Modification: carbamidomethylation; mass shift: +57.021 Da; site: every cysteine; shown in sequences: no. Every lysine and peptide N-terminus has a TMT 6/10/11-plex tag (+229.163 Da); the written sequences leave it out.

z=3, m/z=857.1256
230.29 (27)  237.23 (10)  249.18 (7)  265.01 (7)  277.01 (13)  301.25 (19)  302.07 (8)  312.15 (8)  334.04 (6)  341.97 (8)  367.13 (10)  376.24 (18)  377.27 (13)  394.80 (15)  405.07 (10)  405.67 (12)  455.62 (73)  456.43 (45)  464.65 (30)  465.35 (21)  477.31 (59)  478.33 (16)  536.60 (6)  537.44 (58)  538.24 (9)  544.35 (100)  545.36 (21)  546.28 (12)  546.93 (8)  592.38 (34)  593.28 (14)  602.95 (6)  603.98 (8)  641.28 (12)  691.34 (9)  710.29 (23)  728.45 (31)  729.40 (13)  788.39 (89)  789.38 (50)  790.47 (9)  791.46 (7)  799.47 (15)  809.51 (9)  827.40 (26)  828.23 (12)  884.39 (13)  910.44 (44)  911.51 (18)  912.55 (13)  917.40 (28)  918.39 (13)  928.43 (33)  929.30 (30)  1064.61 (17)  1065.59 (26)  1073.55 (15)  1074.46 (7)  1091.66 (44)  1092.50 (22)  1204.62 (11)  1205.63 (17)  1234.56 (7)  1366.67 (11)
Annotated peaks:
b3	544.35
y5	788.39
y2	477.31
y5 iso1	789.38
b7-H2O	910.44
b8	1091.66
y3	592.38
b7	928.43
b5	728.45
y6	917.40
b6	827.40
b5-H2O	710.29
b8 iso1	1092.50
b3 iso1	545.36
b1	301.25
b7-H2O iso1	911.51
y1	376.24
y7	1064.61
y2 iso1	478.33
y5^2	394.80
a6	799.47
b8-H2O	1073.55
y3 iso1	593.28
y6 iso1	918.39
b5 iso1	729.40
b6 iso1	828.23
b4	641.28
b9	1204.62
b6-H2O	809.51
y4	691.34
y9	1234.56
b9^2	602.95
Sequences that fit:
1. AQDPSVTYLMGLFEPVDTK | 0.99
Formula: C111[13C]8H187N23[15N]2O35S
Theoretical neutral mass: 2568.3551 Da
Precursor mass error: -0.1 ppm
Intensity explained: 61%
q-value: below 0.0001
Measured neutral mass: 2568.355 Da

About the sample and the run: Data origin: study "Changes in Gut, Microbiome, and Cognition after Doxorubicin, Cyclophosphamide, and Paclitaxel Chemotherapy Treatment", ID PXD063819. Source species: Mus musculus. Proteins were subjected to digestion with trypsin. Instrument of acquisition: Orbitrap Eclipse. Expect fragment mass errors of up to 0.5 m/z.